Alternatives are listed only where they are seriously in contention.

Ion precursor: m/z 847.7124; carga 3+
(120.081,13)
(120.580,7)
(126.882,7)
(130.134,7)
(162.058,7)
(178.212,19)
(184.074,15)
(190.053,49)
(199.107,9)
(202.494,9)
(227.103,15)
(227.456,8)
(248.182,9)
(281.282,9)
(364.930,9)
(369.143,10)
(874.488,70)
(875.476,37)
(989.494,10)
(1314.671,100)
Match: [Acetyl]-M[Oxidation]DDFGDNFVQPEVDPAAEFLAR
Confidence: low
Measured neutral mass: 2540.115 Da
Assigned peaks:
(120.081,13) imm. F
(120.580,7) n/a
(126.882,7) n/a
(130.134,7) n/a
(162.058,7) a1
(178.212,19) n/a
(184.074,15) n/a
(190.053,49) b1
(199.107,9) internal PE-CO
(202.494,9) n/a
(227.103,15) internal PE
(227.456,8) n/a
(248.182,9) n/a
(281.282,9) n/a
(364.930,9) n/a
(369.143,10) n/a
(874.488,70) y8
(875.476,37) n/a
(989.494,10) y9
(1314.671,100) y12

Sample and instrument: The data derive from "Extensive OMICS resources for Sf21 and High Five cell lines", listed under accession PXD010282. The study covers Spodoptera frugiperda and Trichoplusia ni. Recorded for this sample: strain: High Five; material: cells; extract: tryptic peptides, high pH reversed-phase prefractionated; method: MaxQuant Andromeda peak list, HCD FTMS. The protease used was trypsin. Where isotope peaks gave a fragment's charge, it was converted to its singly charged m/z.